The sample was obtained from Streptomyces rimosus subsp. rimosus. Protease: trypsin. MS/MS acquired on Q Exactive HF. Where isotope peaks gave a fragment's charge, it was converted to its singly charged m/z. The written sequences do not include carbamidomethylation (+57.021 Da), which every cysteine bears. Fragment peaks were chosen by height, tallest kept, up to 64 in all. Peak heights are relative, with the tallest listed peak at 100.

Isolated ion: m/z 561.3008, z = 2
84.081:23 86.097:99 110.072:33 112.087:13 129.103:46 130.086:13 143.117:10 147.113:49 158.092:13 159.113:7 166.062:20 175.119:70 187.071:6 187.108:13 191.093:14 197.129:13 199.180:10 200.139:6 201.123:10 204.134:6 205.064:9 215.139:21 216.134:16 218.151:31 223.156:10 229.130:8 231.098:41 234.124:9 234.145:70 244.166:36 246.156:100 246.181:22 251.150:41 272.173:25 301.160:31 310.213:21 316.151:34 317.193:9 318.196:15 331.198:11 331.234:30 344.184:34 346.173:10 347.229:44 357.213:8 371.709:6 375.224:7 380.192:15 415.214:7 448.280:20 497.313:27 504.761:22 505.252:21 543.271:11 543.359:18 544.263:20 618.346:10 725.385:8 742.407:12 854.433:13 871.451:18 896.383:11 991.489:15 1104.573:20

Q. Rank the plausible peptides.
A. LHEAGWRPR
Posterior probability: 99%

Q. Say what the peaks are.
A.
L/I immonium	86.10
H immonium	110.07
R-NH3 immonium	112.09
y1-NH3	158.09
y1	175.12
a2	223.16
b2	251.15
y2	272.17
y6++	371.71
b3	380.19
y8++	504.76
y6-NH3	725.39
y6	742.41
y7-NH3	854.43
y7	871.45
y8-NH3	991.49